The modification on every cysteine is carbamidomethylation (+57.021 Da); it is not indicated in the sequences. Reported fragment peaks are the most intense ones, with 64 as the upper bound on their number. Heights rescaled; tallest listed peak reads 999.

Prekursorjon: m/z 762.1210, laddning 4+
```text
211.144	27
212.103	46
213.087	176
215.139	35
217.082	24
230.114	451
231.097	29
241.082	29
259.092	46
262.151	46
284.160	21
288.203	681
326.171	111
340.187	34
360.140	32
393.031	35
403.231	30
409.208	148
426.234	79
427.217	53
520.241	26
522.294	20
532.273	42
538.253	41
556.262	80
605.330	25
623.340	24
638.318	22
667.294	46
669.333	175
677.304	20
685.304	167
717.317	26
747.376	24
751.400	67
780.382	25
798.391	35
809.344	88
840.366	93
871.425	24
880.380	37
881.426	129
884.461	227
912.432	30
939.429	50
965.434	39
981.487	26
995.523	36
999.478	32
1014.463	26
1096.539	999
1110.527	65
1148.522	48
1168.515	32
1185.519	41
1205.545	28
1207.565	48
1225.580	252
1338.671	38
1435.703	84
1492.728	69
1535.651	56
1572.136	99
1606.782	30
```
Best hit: TQPVPDLTEEITDNGPIEPDSKHEDIR
How sure: 99%
Molecular formula: C129H205N35O50
Monoisotopic mass: 3044.4575 Da
Error: -0.8 ppm
Share of listed intensity explained: 79%
Backbone bonds with an ion: 18 of 26
Source protein: Glycylpeptide N-tetradecanoyltransferase (A0A3Q0KKD2)
Protein positions: 82-108
Order not fixed by the main ion series: T1-Q2, P3-V4, P5-D6, T8-E9, I11-D13, S21-K22, I26-R27
Identified fragments: 211.144 (internal-PI) | 212.103 (b(2)-H2O) | 213.087 (b(2)-NH3) | 215.139 (internal-LT) | 217.082 (internal-TD) | 230.114 (b(2)) | 231.097 (internal-TE) | 241.082 (internal-EE-H2O) | 259.092 (internal-EE) | 288.203 (y(2)) | 326.171 (internal-PDL) | 340.187 (internal-PIE) | 360.140 (internal-TEE) | 403.231 (y(3)) | 409.208 (b(4)-NH3) | 426.234 (b(4)) | 427.217 (internal-PDLT) | 522.294 (internal-PVPDL) | 532.273 (y(4)) | 556.262 (internal-PDLTE) | 623.340 (internal-PVPDLT) | 638.318 (b(6)) | 669.333 (y(5)) | 685.304 (internal-PDLTEE) | 751.400 (b(7)) | 884.461 (y(7)) | 981.487 (b(9)) | 999.478 (y(8)) | 1096.539 (y(9)) | 1110.527 (b(10)) | 1207.565 (y(10)-H2O) | 1225.580 (y(10)) | 1338.671 (y(11)) | 1435.703 (y(12)) | 1492.728 (y(13)) | 1606.782 (y(14))

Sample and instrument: Sampled organism(s): Schistosoma mansoni. Sample conditions: material: esophageal fragment; time: adult, 45 days after mouse infection. The sample was digested using trypsin.